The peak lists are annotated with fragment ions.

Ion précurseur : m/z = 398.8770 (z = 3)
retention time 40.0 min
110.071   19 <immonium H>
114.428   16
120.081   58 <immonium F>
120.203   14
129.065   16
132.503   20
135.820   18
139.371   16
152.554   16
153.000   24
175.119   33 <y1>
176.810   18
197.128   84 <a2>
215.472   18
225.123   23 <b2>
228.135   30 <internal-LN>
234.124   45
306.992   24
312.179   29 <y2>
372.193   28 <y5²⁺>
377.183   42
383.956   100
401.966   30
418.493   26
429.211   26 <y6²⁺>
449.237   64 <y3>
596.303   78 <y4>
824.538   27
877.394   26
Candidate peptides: {"[-17.0265]-QILNFFHHR": "99%"}
PTMs: cyclisation to pyroglutamate on the N-terminus; Theoretical neutral mass: 1193.6094 Da; Precursor error: -0.2 ppm; Matched intensity: 49%; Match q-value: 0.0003; From protein: RAB7A-interacting MON1-CCZ1 complex subunit 1 (RIMOC1, A6NDU8); Protein positions: 284-292; Observed mass: 1193.609 Da; Order taken from the database: Q1-I2

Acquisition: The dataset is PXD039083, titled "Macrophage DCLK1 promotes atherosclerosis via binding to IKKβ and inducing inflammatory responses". Species of origin: Homo sapiens. Sample conditions: strain: HEK293T; material: cell lysate immunoprecipitate; genotype: Flag-DCLK1 overexpression; extract: co-immunoprecipitation. The sample was digested using trypsin. Acquired on Q Exactive Plus with HCD.